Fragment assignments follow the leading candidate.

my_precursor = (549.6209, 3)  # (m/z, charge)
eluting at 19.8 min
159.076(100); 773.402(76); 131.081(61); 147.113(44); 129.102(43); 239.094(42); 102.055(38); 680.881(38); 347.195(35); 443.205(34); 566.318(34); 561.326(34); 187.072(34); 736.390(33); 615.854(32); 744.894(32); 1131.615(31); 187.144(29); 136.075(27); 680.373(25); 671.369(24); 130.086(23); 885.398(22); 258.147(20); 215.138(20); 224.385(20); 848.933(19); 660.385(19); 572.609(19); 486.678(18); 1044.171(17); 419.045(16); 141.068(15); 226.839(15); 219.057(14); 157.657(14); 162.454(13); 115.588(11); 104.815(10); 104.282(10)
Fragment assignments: y1 +K = 147.113; y3 +AE = 347.195; y5 +TL = 561.326; y6 +V = 660.385; y10 = 1131.615; y10++ = 566.318; y11++ +V = 615.854; y12++ +E = 680.373; y13++ +E = 744.894; y14++ +G = 773.402; b2 +TG = 159.076; y1-H2O = 129.102; y1-NH3 = 130.086; y2-H2O = 258.147; y12-H2O++ = 671.369; y13-NH3++ = 736.390; b2-H2O = 141.068; a2 = 131.081; GE internal = 187.072; TL-CO internal = 187.144; TL internal = 215.138; imm(E) = 102.055
Best candidate: TGEEVDLDKVTLAEK
P(correct): 0.99
Mods: none | Molecular formula: C70H119N17O28 | Share of listed intensity explained: 69% | Backbone bonds with an ion: 9 of 14

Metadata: Organism of origin: Xenopus laevis. Recorded for this sample: material: egg extract replicating chromatin; fraction: band 04. Protease used: trypsin. Spectra from Orbitrap Fusion Lumos.